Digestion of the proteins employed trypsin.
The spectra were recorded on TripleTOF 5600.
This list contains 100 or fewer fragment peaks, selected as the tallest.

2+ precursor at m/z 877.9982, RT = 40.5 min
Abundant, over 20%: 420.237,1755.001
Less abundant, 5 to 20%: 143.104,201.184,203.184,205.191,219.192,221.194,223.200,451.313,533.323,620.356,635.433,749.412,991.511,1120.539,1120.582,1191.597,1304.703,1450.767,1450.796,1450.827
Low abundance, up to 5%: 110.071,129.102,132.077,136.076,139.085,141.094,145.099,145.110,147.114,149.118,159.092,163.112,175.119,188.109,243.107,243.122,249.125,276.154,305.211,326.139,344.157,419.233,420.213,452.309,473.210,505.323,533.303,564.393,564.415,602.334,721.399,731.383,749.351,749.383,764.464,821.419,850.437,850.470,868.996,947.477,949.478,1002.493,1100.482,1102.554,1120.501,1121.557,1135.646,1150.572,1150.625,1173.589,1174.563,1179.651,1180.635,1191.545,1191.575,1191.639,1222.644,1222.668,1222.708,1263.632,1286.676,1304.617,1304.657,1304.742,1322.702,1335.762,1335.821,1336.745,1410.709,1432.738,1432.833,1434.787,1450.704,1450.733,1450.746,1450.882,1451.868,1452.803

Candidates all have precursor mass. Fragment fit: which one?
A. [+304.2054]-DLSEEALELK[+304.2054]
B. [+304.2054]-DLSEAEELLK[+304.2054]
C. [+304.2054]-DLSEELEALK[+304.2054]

C, [+304.2054]-DLSEELEALK[+304.2054]. Matching b and y ions: 12 for A, 12 for B and 14 for C.

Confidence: high, 99%
Peak identities:
cleaved tag: 305.211
b1: 420.237
y1: 451.313
a2: 505.323
b2: 533.323
y2: 564.393
b3-H2O: 602.334
b3: 620.356
y3: 635.433
a4: 721.399
b4-H2O: 731.383
b4: 749.412
y4: 764.464
prec-H2O++: 868.996
b6: 991.511
b7-H2O: 1102.554
b7: 1120.582
y7: 1135.646
b8-H2O: 1173.589
b8: 1191.597
y8: 1222.668
b9-H2O: 1286.676
b9: 1304.703
y9: 1335.762
prec: 1755.001